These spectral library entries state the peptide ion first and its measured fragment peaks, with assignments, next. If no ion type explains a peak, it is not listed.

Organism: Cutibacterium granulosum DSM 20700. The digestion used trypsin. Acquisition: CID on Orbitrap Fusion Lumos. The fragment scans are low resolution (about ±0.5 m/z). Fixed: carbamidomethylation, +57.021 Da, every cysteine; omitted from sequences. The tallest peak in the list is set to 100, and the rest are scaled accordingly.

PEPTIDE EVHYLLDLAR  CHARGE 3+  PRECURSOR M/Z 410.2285
    180.12:4% [y3++]
    201.08:2% [a2+]
    237.72:9% [y4++]
    246.15:23% [y2+]
    294.20:4% [y5++]
    359.23:29% [y3+]
    360.22:4% [y3+ iso1]
    369.31:39% [b6-H2O++]
    378.27:4% [b6++]
    404.26:2% [precursor-H2O+++]
    426.87:23% [b7-H2O++]
    435.85:3% [b7++]
    456.26:4% [y4-H2O+]
    474.28:100% [y4+]
    475.27:17% [y4+ iso1]
    483.29:6% [b8-H2O++]
    587.34:6% [y5+]
    588.38:2% [y5+ iso1]
    624.28:31% [b5-H2O+]
    625.31:10% [b5-H2O+ iso1]
    642.37:4% [b5+]
    643.40:1% [b5+ iso1]
    737.44:9% [b6-H2O+]
    738.45:3% [b6-H2O+ iso1]
    755.46:3% [b6+]
    852.49:9% [b7-H2O+]
    853.41:4% [b7-H2O+ iso1]
ID confidence: 0.99

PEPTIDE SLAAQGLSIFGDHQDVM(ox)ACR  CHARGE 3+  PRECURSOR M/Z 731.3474
    254.13:5% [b3-H2O+]
    272.16:25% [b3+]
    325.19:7% [b4-H2O+]
    343.18:16% [b4+]
    453.31:7% [b5-H2O+]
    471.28:13% [b5+]
    510.29:9% [b6-H2O+]
    528.29:7% [b6+]
    553.25:5% [y4+]
    602.86:14% [y10++]
    623.40:11% [b7-H2O+]
    641.25:13% [b7+ or y17+++]
    652.39:4% [y5+]
    665.03:14% [y18+++]
    676.46:17% [y11++]
    713.37:34% [b14++]
    776.66:34% [y13++]
    823.45:5% [b9-H2O+]
    832.80:8% [y14++]
    861.69:100% [y15++]
    925.63:42% [y16++]
    961.23:54% [y17++]
    996.69:82% [y18++]
ID confidence: 0.99

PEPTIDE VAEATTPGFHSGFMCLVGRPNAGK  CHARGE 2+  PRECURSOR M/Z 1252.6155
    486.31:17% [y5+]
    699.44:40% [y7+]
    700.35:9% [y7+ iso1]
    798.48:33% [y8+]
    856.50:17% [b9-H2O+]
    911.56:20% [y9+]
    966.78:100% [y18++]
    1011.56:34% [b10+]
    1017.08:20% [y19++]
    1067.77:17% [y20++]
    1071.67:35% [y10+]
    1080.60:9% [b11-H2O+]
    1098.70:14% [b11+]
    1103.13:23% [y21++]
    1167.78:11% [y22++]
    1202.65:14% [y11+]
    1349.78:14% [y12+]
    1406.80:47% [y13+]
    1407.83:17% [y13+ iso1]
    1433.72:8% [b14+]
    1493.88:63% [y14+]
    1494.97:28% [y14+ iso1]
    1630.89:57% [y15+]
    1631.98:30% [y15+ iso1]
    1805.92:38% [b17+]
    1806.93:26% [b17+ iso1]
    1913.97:18% [y18-H2O+]
    1932.04:90% [y18+]
    1933.07:82% [y18+ iso1]
ID confidence: 0.99